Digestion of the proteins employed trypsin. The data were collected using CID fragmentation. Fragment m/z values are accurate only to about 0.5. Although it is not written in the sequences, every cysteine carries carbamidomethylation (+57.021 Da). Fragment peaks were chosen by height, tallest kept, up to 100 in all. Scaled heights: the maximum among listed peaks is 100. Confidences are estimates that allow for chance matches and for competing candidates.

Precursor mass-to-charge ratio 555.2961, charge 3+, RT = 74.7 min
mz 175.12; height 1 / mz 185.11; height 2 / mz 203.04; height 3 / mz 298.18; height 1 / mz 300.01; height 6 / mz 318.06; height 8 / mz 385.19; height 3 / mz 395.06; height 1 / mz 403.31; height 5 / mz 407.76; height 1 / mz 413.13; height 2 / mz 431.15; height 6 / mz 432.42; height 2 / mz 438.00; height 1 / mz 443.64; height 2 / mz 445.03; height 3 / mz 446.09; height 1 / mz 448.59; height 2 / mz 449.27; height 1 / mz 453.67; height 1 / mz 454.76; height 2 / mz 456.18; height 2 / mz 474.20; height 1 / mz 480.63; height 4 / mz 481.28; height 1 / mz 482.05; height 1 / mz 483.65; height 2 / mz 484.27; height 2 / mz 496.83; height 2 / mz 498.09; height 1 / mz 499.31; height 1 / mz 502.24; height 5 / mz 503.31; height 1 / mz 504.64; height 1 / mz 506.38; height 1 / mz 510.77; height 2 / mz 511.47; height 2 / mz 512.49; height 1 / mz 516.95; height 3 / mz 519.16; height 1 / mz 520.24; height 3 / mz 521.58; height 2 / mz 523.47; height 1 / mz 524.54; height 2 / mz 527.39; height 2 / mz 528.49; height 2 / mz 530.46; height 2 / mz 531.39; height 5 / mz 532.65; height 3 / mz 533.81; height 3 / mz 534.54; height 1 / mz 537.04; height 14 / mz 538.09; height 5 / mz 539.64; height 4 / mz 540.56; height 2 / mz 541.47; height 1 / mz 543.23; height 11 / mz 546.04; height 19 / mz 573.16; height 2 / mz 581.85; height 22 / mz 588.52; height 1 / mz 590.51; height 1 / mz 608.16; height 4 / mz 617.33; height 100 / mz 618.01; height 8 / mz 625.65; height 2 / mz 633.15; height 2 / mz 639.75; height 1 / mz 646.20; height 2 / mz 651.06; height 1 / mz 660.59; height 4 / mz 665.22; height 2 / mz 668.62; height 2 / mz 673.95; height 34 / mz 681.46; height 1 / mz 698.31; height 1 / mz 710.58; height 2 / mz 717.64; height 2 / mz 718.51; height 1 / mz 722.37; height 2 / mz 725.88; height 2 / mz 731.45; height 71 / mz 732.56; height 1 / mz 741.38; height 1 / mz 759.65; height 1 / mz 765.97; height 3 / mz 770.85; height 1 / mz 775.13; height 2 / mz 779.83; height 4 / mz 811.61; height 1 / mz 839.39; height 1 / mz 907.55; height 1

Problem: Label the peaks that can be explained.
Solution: 660.59 y6+; 531.39 y10++; 581.85 y11++; 673.95 y13++; 731.45 y14++; 203.04 b2+; 318.06 b3+; 431.15 b4+; 502.24 b5+; 300.01 b3-H2O+; 413.13 b4-H2O+; 484.27 b5-H2O+; 543.23 y5-H2O+ or b11-H2O++; 503.31 b5+ 13C

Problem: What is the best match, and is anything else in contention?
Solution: DSDIATTATKVELATK
Probability: 0.99
Other contenders: n/a

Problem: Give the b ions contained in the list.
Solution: b2, b3, b4 and b5.

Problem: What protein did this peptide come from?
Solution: Large ribosomal subunit protein uL18 (rplR, A6QJ76), residues 60 to 75.

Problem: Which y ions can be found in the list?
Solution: y6, y10, y11, y13 and y14.